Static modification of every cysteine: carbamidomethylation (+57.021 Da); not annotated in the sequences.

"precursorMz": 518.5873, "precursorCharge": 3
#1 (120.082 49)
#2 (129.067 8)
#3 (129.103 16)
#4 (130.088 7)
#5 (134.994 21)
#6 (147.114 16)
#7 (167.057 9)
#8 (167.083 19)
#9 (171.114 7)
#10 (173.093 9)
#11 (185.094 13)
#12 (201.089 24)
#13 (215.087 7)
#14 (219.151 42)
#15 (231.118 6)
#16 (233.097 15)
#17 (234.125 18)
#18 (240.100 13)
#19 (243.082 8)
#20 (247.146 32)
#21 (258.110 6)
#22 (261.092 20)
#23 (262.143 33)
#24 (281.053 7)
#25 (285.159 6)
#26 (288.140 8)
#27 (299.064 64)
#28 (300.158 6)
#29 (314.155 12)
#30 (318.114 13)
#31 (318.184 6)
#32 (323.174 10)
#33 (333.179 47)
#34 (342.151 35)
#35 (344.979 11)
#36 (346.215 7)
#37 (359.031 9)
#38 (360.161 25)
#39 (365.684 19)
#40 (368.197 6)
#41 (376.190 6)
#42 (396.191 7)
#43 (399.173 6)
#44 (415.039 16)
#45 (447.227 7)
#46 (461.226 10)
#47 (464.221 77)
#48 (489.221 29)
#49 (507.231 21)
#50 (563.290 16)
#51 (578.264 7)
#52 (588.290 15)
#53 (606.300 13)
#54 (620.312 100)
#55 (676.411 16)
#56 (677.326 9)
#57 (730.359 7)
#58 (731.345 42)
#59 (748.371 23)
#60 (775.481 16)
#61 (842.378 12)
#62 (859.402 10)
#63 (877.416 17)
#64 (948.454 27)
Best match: EMVFVAEQGVMADK (almost certain)
PTMs: none
Chemical formula: C67H108N16O22S2
Mass error: +8.7 ppm
Intensity explained: 74%
From protein: SH3 domain-binding protein 5-like (SH3BP5L, Q7L8J4)
Stretches of unproven order: E1-M2
Fragment annotation: y6 = 620.312, y4 = 464.221, imm(F) = 120.082, y3 = 333.179, int VF-CO = 219.151, y7-NH3 = 731.345, b3-H2O = 342.151, y2 = 262.143, int VF = 247.146, b4-H2O = 489.221, y9 = 948.454, b3 = 360.161, int AE = 201.089, y7 = 748.371, b4 = 507.231, b2 = 261.092, y7-H2O++ = 365.684, y8 = 877.416, y1-H2O = 129.103, y1 = 147.114, y5 = 563.290, b5-H2O = 588.290, a2 = 233.097, int MAD = 318.114, b5 = 606.300, int EQ-H2O = 240.100, y8-H2O = 859.402, int AE-CO = 173.093, int GVM = 288.140, b2-H2O = 243.082, y1-NH3 = 130.088, int VFV = 346.215, int FVAE = 447.227, y7-H2O = 730.359, int VA = 171.114, int MV = 231.118, int QGV = 285.159, int FVA = 318.184, int EQ = 258.110, int VAE = 300.158

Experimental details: Sample source (organism): Homo sapiens. Protease for the digest: trypsin. MS2 fragmentation method: HCD.